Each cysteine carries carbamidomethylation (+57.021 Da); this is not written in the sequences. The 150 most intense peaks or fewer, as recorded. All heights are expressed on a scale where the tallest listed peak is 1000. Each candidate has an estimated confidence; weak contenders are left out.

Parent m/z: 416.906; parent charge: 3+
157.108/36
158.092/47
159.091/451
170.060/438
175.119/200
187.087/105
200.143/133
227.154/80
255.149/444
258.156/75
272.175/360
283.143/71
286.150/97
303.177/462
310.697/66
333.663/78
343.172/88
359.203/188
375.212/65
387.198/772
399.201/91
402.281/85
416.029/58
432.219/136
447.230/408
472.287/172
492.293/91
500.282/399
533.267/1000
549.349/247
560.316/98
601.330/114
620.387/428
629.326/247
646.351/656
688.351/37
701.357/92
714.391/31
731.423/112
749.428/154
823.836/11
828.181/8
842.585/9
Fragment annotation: 402.281 is y3 +RVK, 549.349 is y4 +F, 620.387 is y5 +A, 310.697 is y5 2+, 749.428 is y6 +E, 258.156 is b2 +RT, 387.198 is b3 +E, 500.282 is b4 +L, 629.326 is b5 +E, 731.423 is y6-H2O, 359.203 is a3, 472.287 is a4, 601.330 is a5, 375.212 is internal AFR
Matches:
  RTELEAFRVK (almost certain, 99%)
Elemental formula: C55H93N17O16 | Cleavages seen: 6 of 9 | Organism: Salmo salar | Observed mass: 1247.696 Da | Order not shown by the fragments: R1-T2, R8-K10

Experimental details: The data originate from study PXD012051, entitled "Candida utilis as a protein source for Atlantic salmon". This sample is of Salmo salar origin. Recorded for this sample: material: blood plasma. The protein sample was treated with trypsin for digestion. Source instrument: Q Exactive.